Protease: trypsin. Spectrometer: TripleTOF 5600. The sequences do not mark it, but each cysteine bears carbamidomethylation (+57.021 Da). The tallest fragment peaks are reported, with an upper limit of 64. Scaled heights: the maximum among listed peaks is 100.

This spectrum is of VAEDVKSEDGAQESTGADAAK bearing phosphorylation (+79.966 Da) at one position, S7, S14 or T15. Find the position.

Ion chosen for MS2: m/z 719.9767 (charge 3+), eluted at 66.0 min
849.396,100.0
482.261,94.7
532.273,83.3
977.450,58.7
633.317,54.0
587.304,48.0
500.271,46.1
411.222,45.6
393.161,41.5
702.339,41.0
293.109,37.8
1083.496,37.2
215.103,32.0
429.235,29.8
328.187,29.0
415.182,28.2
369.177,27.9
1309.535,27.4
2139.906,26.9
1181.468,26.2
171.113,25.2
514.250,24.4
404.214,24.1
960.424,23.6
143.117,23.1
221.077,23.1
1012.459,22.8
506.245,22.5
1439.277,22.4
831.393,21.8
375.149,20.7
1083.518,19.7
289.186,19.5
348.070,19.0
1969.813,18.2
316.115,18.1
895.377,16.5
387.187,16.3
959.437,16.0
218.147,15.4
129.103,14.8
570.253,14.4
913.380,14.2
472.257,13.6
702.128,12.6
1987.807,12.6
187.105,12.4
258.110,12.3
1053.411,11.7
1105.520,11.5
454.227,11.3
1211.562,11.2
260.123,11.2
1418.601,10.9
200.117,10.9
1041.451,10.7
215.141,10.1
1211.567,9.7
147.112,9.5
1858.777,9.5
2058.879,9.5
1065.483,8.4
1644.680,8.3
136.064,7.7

The site is S7, that is, VAEDVKS(ph)EDGAQESTGADAAK. The ion evidence from y9 at 849.396, y10 at 977.450 and b12 at 1309.535 matches a modified S7 and not a modification on S14. For y7 at 633.317, y9 at 849.396 and y10 at 977.450, S7 gives a match and placement on T15 gives none.

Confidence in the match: 0.99
Fragment assignments: 849.396 y9, 532.273 y6, 977.450 y10, 633.317 y7, 702.339 y8-H2O, 1083.496 b11-H3PO4, 215.103 internal DV, 415.182 b4, 1309.535 b12, 1181.468 b11, 171.113 b2, 514.250 b5, 404.214 y4, 960.424 y10-NH3, 143.117 a2, 1012.459 b10-H3PO4, 831.393 y9-H2O, 375.149 internal ESTG, 289.186 y3, 1969.813 y19-H2O, 316.115 internal AED, 387.187 y4-NH3, 959.437 y10-H2O, 218.147 y2, 129.103 y1-H2O, 1987.807 y19, 187.105 internal DV-CO, 258.110 internal QE, 1053.411 b9, 1105.520 y12, 1211.562 b12-H3PO4, 1418.601 y15-H3PO4, 147.112 y1, 1858.777 y18, 2058.879 y20, 1644.680 y16